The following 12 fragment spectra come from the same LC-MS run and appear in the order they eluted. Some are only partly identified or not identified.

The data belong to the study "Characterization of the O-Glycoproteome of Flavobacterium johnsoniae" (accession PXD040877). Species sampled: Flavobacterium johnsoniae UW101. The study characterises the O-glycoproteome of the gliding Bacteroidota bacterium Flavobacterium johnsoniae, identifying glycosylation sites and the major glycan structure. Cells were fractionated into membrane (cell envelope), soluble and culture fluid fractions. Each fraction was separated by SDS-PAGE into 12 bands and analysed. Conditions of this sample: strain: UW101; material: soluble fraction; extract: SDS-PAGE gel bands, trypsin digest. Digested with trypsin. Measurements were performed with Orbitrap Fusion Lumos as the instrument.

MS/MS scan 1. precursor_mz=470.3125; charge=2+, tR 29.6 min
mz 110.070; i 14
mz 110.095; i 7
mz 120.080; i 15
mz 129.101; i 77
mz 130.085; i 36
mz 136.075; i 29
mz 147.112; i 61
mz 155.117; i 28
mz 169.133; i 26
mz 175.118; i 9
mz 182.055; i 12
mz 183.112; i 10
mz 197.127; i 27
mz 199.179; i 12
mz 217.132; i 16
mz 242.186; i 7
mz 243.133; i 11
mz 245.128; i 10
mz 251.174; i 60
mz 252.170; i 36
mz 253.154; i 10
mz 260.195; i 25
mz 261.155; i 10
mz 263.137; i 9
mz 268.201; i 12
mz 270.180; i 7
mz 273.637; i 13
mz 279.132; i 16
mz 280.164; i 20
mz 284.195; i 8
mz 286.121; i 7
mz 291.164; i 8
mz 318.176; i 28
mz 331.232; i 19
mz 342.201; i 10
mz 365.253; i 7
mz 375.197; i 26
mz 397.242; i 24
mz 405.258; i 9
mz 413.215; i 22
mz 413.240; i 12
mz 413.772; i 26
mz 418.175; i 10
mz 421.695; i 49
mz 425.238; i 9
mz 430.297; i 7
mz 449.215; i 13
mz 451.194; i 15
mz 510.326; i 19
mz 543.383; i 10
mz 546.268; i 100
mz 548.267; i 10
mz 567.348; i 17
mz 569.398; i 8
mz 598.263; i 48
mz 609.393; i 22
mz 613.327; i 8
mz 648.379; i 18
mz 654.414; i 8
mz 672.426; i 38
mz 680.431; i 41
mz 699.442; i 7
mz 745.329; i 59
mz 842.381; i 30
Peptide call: [+26.0157]-LKEIVALK [very likely, 90%]
Assignments: 147.112: y1, 260.195: y2, 331.232: y3, 430.297: y4, 543.383: y5, 672.426: y6, 268.201: b2, 397.242: b3, 510.326: b4, 609.393: b5, 680.431: b6, 129.101: y1-H2O, 130.085: y1-NH3, 242.186: y2-H2O, 654.414: y6-H2O, 251.174: b2-NH3, 284.195: int. IVA, 342.201: int. EIV, 413.240: int. EIVA

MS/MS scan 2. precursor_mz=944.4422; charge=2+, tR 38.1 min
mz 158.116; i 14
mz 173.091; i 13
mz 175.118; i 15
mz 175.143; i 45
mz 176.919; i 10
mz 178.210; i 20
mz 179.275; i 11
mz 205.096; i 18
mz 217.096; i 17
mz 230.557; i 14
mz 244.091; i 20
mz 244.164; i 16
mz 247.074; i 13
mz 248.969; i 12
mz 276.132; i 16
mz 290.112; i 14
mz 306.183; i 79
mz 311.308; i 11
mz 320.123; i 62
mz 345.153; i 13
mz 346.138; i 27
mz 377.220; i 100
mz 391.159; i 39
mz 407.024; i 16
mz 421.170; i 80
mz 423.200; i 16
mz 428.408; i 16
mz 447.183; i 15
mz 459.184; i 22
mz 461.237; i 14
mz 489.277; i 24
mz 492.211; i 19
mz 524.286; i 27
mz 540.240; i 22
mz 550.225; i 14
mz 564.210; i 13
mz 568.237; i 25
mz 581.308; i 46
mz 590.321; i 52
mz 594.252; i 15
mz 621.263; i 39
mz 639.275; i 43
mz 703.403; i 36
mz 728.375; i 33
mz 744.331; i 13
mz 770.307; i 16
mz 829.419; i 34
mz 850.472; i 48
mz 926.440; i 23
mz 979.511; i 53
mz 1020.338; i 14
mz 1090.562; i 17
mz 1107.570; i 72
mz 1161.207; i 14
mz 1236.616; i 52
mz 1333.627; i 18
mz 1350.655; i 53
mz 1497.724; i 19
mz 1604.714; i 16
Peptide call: FGDAFNEQEFITTNAR[+28.0313] [long shot, 35%]; else another sequence or form [likely, 65%]
Assignments: 489.277: y4, 590.321: y5, 703.403: y6, 850.472: y7, 979.511: y8, 1107.570: y9, 1236.616: y10, 1350.655: y11, 1497.724: y12, 205.096: b2, 320.123: b3, 391.159: b4, 1333.627: y11-NH3, 244.091: int. GDA

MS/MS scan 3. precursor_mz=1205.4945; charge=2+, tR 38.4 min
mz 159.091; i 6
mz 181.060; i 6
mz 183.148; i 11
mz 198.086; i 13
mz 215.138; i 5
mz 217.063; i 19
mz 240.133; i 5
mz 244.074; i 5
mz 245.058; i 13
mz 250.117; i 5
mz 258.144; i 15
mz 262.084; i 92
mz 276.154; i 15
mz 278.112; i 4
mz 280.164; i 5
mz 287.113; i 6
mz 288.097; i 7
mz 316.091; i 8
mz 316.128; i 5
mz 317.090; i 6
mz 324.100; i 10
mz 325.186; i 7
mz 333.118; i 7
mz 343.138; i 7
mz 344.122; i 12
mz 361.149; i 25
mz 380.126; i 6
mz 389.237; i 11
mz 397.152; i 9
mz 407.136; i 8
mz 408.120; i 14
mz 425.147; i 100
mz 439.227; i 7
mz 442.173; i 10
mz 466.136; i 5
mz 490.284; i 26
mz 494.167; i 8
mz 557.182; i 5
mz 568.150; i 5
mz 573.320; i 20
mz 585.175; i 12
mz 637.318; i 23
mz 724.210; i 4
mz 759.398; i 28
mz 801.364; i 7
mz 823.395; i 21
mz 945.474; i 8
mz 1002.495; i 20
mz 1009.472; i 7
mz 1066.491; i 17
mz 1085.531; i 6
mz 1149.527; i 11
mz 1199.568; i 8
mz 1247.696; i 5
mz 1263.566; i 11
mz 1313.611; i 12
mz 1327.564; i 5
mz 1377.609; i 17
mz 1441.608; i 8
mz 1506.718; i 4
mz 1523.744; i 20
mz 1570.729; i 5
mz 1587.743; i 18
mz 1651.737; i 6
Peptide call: M[+15.9949]NYC[+57.0215]SSPINNM[+31.9898]GWWMTLEK [long shot, 25%]; else M[+15.9949]NYC[+57.0215]SSPINNMGWWM[+31.9898]TLEK [long shot, 25%]; else M[+15.9949]NYC[+57.0215]SSPINNMGW[+31.9898]WMTLEK [long shot, 20%]; else M[+15.9949]NYC[+57.0215]SSPINNMGWW[+31.9898]MTLEK [long shot, 20%]
The peaks do not settle the modification site.
Assignments (first sequence): 276.154: y2, 389.237: y3, 490.284: y4, 1327.564: y10, 1441.608: y11, 1651.737: y13, 262.084: b2, 425.147: b3, 585.175: b4, 258.144: y2-H2O, 198.086: b2-CH4SO, 244.074: b2-H2O, 245.058: b2-NH3, 361.149: b3-CH4SO, 407.136: b3-H2O, 408.120: b3-NH3, 568.150: b4-NH3, 397.152: a3, 557.182: a4, 215.138: int. TL, 250.117: int. NY-CO, 278.112: int. NY, 324.100: int. YC[+57.0215], 325.186: int. PIN, 439.227: int. PINN, 159.091: immonium W

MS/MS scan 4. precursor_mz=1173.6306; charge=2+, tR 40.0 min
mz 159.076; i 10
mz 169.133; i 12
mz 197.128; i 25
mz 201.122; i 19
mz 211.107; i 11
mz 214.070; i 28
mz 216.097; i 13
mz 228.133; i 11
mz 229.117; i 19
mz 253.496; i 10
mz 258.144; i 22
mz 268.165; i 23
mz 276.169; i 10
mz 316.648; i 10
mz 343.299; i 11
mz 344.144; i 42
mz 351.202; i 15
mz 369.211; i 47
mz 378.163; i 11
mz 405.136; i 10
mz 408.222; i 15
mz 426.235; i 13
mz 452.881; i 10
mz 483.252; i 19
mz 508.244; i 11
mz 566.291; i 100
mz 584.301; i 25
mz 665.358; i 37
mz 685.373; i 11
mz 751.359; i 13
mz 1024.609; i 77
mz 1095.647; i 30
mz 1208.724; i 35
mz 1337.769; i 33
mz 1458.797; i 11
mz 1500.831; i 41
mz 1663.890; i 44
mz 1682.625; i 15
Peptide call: [+26.0157]-LGATGGTVYYELAPSRPDLVLK [very likely, 90%]
Assignments: 1024.609: y9, 1095.647: y10, 1208.724: y11, 1337.769: y12, 1500.831: y13, 1663.890: y14, 197.128: b2, 268.165: b3, 369.211: b4, 426.235: b5, 483.252: b6, 584.301: b7, 351.202: b4-H2O, 408.222: b5-H2O, 566.291: b7-H2O, 665.358: b8-H2O, 169.133: a2, 159.076: int. TG, 201.122: int. TV, 216.097: int. TGG, 229.117: int. DL, 258.144: int. GTV

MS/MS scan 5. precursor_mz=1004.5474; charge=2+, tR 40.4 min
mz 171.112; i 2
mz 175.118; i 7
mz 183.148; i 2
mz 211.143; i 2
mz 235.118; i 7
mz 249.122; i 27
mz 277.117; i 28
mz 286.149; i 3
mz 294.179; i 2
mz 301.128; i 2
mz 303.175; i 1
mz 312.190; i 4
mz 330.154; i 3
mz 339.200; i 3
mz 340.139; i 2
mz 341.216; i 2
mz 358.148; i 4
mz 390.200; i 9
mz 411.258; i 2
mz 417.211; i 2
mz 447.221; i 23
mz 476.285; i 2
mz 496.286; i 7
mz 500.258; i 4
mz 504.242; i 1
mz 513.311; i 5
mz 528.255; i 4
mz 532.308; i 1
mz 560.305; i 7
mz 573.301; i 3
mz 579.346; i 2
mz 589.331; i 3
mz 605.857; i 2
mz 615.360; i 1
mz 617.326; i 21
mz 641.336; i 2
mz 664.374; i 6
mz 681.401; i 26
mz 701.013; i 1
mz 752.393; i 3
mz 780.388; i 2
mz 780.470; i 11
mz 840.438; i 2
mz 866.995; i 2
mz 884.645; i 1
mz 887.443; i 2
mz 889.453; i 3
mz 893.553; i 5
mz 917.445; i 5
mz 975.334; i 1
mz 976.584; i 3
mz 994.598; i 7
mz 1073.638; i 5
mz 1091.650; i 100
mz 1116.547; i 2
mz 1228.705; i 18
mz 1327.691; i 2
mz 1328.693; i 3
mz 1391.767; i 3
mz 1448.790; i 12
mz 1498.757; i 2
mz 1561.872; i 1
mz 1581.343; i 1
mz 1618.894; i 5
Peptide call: [+26.0157]-SYIGLGYHPTIVPAPIQR [very likely, 90%]
Assignments: 175.118: y1, 303.175: y2, 513.311: y4, 681.401: y6, 780.470: y7, 893.553: y8, 994.598: y9, 1091.650: y10, 1228.705: y11, 1391.767: y12, 1448.790: y13, 1561.872: y14, 1618.894: y15, 277.117: b2, 390.200: b3, 447.221: b4, 560.305: b5, 617.326: b6, 780.388: b7, 917.445: b8, 1327.691: b12, 286.149: y2-NH3, 496.286: y4-NH3, 664.374: y6-NH3, 976.584: y9-H2O, 1073.638: y10-H2O, 605.857: y11-H2O^2, 249.122: a2, 532.308: a5, 589.331: a6, 752.393: a7, 889.453: a8, 171.112: int. IG, 183.148: int. PI-CO, 211.143: int. PI, 235.118: int. HP, 294.179: int. PTI-H2O, 301.128: int. YH, 312.190: int. PTI, 339.200: int. PIQ, 341.216: int. IGLG, 358.148: int. GYH, 411.258: int. PTIV, 579.346: int. PTIVPA, 1328.693: b12 isotope

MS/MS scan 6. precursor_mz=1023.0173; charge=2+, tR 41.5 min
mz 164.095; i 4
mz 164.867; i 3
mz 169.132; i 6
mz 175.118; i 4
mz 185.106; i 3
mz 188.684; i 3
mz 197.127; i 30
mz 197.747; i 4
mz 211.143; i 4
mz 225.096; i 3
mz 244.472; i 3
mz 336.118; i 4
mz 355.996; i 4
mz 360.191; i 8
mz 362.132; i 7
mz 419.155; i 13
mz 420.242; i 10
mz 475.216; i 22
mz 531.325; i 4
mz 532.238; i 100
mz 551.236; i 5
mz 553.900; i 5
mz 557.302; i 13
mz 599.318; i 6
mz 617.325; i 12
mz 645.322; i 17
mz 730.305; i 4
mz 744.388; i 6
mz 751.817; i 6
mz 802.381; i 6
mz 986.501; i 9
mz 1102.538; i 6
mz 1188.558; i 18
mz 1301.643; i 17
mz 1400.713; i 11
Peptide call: [+26.0157]-LGYDGLVISDALNMHSVSK [very likely, 90%]
Assignments: 420.242: y4, 557.302: y5, 802.381: y7, 986.501: y9, 1188.558: y11, 1301.643: y12, 1400.713: y13, 197.127: b2, 360.191: b3, 475.216: b4, 532.238: b5, 645.322: b6, 744.388: b7, 169.132: a2, 617.325: a6, 225.096: int. HS, 336.118: int. GYD

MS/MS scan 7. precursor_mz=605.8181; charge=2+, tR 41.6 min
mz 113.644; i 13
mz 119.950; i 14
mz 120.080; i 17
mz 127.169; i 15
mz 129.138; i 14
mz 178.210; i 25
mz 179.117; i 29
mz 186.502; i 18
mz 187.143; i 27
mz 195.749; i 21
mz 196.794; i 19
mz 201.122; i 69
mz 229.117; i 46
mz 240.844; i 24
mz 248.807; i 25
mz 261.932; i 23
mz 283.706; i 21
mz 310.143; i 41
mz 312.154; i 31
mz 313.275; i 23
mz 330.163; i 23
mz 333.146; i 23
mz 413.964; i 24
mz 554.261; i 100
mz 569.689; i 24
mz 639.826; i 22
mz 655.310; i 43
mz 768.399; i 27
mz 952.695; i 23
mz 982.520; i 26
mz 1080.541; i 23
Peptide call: DLTIITPFM[+31.9898]K [very likely, 85%]; else another sequence or form [long shot, 15%]
Assignments: 310.143: y2, 554.261: y4, 655.310: y5, 768.399: y6, 982.520: y8, 229.117: b2, 330.163: b3, 312.154: b3-H2O, 201.122: a2, 120.080: immonium F

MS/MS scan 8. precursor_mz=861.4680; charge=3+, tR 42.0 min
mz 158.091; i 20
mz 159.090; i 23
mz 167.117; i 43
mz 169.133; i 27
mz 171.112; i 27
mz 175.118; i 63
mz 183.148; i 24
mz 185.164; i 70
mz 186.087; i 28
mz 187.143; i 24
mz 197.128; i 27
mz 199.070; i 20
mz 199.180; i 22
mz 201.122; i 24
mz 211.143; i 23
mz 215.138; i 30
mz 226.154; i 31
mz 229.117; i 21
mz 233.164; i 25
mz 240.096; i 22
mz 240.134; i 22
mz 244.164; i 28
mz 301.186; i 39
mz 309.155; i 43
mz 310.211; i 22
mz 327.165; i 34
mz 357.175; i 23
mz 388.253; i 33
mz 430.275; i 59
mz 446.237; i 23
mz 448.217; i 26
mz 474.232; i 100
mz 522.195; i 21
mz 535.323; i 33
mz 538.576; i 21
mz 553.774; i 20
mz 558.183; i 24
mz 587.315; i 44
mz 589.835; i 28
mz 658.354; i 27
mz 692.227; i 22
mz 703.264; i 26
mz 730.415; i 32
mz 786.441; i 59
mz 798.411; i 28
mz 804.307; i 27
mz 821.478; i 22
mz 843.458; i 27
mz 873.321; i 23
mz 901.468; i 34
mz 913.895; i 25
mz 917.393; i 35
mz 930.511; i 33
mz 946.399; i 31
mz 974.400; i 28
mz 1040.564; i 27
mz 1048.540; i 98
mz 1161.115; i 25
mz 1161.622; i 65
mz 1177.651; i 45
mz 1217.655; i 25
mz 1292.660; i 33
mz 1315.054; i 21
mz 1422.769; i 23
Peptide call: no reliable match

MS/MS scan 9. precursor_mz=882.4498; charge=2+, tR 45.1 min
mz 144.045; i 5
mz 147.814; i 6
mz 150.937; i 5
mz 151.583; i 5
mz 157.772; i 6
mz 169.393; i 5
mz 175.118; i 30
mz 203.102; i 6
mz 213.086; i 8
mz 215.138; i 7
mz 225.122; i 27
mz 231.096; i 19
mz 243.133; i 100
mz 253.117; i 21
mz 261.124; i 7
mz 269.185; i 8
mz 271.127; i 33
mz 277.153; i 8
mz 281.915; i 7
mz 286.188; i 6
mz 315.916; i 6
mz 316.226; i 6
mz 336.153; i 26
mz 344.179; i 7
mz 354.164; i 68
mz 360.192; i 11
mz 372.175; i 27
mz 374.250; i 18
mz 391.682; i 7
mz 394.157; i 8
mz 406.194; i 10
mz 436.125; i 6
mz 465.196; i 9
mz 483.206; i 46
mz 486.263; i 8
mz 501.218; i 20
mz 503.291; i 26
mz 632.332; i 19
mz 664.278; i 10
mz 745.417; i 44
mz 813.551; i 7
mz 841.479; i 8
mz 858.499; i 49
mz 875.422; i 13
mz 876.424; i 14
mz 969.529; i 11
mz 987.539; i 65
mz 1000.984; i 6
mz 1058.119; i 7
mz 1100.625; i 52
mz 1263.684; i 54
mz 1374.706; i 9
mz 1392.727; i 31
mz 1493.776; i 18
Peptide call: [+42.0106]-DLTEYLELLEEAKR [very likely, 90%]
Assignments: 175.118: y1, 374.250: y3, 503.291: y4, 632.332: y5, 745.417: y6, 858.499: y7, 987.539: y8, 1100.625: y9, 1263.684: y10, 1392.727: y11, 1493.776: y12, 271.127: b2, 372.175: b3, 501.218: b4, 664.278: b5, 286.188: y2-NH3, 486.263: y4-NH3, 841.479: y7-NH3, 969.529: y8-H2O, 1374.706: y11-H2O, 253.117: b2-H2O, 354.164: b3-H2O, 483.206: b4-H2O, 243.133: a2, 344.179: a3, 203.102: int. TE-CO, 213.086: int. TE-H2O, 215.138: int. LT, 231.096: int. TE, 277.153: int. YL, 394.157: int. TEY, 406.194: int. EYL

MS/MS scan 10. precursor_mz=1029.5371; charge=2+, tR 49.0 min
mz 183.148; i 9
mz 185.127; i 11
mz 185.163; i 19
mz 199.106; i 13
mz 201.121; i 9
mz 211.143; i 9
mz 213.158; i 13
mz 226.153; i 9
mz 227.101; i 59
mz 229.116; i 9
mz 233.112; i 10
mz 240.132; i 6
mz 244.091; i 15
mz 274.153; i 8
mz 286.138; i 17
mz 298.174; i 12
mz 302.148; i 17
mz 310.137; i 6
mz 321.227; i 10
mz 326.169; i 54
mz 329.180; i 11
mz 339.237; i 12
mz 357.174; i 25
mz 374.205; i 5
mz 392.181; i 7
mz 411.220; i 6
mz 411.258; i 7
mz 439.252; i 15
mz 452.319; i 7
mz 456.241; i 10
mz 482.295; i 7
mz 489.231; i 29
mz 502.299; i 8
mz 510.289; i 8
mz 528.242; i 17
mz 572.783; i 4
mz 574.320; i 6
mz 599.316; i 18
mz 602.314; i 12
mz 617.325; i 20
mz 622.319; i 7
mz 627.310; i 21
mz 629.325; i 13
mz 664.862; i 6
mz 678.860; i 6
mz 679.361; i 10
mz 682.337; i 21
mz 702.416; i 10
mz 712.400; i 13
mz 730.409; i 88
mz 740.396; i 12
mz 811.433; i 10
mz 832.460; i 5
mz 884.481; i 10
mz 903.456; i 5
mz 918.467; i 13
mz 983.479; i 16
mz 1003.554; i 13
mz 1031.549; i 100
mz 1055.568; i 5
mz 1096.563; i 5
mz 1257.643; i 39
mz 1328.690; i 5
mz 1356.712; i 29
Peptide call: KPIYDIPGFPEVLAGDLVD [near certain, 99%]
Assignments: 233.112: y2, 226.153: b2, 339.237: b3, 502.299: b4, 617.325: b5, 730.409: b6, 884.481: b8, 1031.549: b9, 1257.643: b11, 629.325: b11^2, 1356.712: b12, 678.860: b12^2, 321.227: b3-H2O, 599.316: b5-H2O, 712.400: b6-H2O, 702.416: a6, 1003.554: a9, 244.091: int. AGD, 286.138: int. GDL, 302.148: int. PGF, 326.169: int. DIP, 357.174: int. LAGD, 374.205: int. PIY, 392.181: int. IYD, 439.252: int. PEVL, 489.231: int. PIYD, 510.289: int. PEVLA, 528.242: int. PGFPE, 602.314: int. PIYDI, 627.310: int. PGFPEV

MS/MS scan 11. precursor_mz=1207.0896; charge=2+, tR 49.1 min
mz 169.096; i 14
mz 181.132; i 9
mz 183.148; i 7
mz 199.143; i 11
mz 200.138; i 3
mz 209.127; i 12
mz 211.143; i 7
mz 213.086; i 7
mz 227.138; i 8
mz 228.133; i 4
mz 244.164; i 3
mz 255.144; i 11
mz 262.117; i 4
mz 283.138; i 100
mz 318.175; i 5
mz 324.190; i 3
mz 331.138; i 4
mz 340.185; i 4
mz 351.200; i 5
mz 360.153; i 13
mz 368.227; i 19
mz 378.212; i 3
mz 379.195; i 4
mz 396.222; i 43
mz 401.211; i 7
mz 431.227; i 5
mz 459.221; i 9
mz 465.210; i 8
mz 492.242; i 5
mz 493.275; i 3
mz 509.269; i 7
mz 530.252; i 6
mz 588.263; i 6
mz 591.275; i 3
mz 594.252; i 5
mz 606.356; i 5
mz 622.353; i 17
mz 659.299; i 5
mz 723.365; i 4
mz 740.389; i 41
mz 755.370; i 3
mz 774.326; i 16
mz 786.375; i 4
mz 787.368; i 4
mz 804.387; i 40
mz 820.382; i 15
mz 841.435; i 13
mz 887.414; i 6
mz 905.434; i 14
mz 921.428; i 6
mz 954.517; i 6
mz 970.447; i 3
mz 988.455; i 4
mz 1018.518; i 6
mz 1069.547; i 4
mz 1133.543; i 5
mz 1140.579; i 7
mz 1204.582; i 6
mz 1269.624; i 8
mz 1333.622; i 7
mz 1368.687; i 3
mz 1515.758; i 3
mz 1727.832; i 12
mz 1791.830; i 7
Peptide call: [+42.0106]-ALPANLPDFVEADITPLEM[+15.9949]GNK [very likely, 85%]; else another sequence or form [long shot, 15%]
Assignments: 318.175: y3, 465.210: y4, 594.252: y5, 804.387: y7, 905.434: y8, 1018.518: y9, 1133.543: y10, 1204.582: y11, 1333.622: y12, 1791.830: y16, 227.138: b2, 324.190: b3, 509.269: b5, 622.353: b6, 401.211: y4-CH4SO, 530.252: y5-CH4SO, 740.389: y7-CH4SO, 786.375: y7-H2O, 787.368: y7-NH3, 841.435: y8-CH4SO, 954.517: y9-CH4SO, 1069.547: y10-CH4SO, 1140.579: y11-CH4SO, 1269.624: y12-CH4SO, 1368.687: y13-CH4SO, 1515.758: y14-CH4SO, 1727.832: y16-CH4SO, 209.127: b2-H2O, 492.242: b5-NH3, 199.143: a2, 283.138: int. PAN, 340.185: int. PLE, 360.153: int. PDF, 396.222: int. LPAN, 459.221: int. PDFV, 493.275: int. PANLP, 588.263: int. PDFVE, 659.299: int. PDFVEA

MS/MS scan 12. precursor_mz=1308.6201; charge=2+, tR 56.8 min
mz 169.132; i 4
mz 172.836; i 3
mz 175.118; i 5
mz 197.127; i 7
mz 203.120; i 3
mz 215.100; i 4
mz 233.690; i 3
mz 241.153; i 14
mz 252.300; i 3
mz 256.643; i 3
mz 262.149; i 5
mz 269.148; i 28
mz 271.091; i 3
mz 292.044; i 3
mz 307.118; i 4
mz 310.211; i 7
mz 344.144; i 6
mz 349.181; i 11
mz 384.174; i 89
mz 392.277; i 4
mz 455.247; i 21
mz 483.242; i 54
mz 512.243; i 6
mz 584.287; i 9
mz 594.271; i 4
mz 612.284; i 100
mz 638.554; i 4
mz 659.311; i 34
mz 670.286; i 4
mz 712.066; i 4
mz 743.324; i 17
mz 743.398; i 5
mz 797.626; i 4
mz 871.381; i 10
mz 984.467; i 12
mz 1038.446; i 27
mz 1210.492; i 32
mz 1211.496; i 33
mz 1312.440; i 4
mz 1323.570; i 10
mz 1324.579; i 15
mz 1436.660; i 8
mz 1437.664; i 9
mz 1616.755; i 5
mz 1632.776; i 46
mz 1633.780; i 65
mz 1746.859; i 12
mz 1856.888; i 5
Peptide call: [+26.0157]-IEDVEMQLPVLIGDYTDFYSSR [very likely, 90%]
Assignments: 175.118: y1, 262.149: y2, 349.181: y3, 512.243: y4, 659.311: y5, 1038.446: y8, 1210.492: y10, 1323.570: y11, 1436.660: y12, 1632.776: y14, 269.148: b2, 384.174: b3, 483.242: b4, 612.284: b5, 743.324: b6, 871.381: b7, 984.467: b8, 1856.888: y16-NH3, 594.271: b5-H2O, 241.153: a2, 455.247: a4, 584.287: a5, 169.132: int. PV-CO, 197.127: int. PV, 215.100: int. DV, 310.211: int. LPV, 344.144: int. EDV, 1211.496: y10 isotope, 1324.579: y11 isotope, 1437.664: y12 isotope, 1633.780: y14 isotope